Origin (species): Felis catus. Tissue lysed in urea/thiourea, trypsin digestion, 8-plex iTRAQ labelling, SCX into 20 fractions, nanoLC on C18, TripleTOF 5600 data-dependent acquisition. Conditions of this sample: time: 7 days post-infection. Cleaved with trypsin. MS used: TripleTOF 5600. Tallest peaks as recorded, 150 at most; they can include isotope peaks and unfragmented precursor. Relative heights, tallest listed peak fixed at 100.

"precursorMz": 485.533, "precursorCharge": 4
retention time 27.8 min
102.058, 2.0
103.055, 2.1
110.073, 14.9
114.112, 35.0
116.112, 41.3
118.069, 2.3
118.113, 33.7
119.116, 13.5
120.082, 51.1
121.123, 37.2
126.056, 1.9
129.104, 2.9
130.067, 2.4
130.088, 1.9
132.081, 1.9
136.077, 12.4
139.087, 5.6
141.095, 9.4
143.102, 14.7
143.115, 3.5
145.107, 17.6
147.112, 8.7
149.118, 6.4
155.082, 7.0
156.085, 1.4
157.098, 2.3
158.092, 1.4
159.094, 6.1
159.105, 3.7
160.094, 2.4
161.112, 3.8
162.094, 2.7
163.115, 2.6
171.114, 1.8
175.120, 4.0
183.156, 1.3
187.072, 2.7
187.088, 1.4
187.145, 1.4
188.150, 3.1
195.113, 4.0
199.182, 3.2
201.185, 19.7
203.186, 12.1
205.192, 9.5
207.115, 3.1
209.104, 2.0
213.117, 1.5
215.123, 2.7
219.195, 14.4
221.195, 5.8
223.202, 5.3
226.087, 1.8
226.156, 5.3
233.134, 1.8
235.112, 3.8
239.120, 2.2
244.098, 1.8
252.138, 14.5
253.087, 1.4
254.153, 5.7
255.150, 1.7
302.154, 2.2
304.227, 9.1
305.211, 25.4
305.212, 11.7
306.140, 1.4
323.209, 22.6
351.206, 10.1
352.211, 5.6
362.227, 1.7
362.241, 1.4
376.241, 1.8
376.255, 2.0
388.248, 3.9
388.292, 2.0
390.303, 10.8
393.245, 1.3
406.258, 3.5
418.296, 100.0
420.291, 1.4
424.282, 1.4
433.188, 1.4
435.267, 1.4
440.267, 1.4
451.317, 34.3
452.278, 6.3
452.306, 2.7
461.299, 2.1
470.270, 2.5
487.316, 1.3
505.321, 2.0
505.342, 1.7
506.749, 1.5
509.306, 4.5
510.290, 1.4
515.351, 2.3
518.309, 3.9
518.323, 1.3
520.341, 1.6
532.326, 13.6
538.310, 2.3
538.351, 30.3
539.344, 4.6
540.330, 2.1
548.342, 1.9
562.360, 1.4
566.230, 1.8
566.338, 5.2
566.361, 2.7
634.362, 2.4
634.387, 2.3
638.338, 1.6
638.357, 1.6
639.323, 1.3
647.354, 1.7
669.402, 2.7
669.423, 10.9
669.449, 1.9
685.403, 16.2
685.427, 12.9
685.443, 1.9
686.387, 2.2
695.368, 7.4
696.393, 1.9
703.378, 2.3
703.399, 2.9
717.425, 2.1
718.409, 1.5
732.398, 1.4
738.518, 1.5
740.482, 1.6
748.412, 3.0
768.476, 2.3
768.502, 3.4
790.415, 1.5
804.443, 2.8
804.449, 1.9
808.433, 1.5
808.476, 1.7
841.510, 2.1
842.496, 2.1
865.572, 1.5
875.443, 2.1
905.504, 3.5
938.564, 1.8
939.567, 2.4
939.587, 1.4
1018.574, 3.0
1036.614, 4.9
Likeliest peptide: [+304.2054]-FGEGIIITTHDK[+304.2054], 90%
Elemental formula: C74[13C]14H143N21[15N]2O25
Backbone bonds with an ion: 11 of 11
Source protein: Activating signal cointegrator 1 complex subunit 3 (ASCC3, A0ABI7WWK6)
Organism: Felis catus
Neutral mass: 1938.103 Da
Residues whose order the peaks leave open: none
Annotated peaks: 110.07 is immonium H; 114.11 is reporter; 116.11 is reporter; 118.11 is reporter; 119.12 is reporter; 305.21 is whole tag; 424.28 is a1; 451.32 is y1; 452.28 is b1; 509.31 is b2; 548.34 is y2-H2O; 566.34 is y2; 638.34 is b3; 685.40 is y3-H2O; 686.39 is y3-NH3; 695.37 is b4; 703.40 is y3; 804.45 is y4; 808.43 is b5; 905.50 is y5; 1018.57 is y6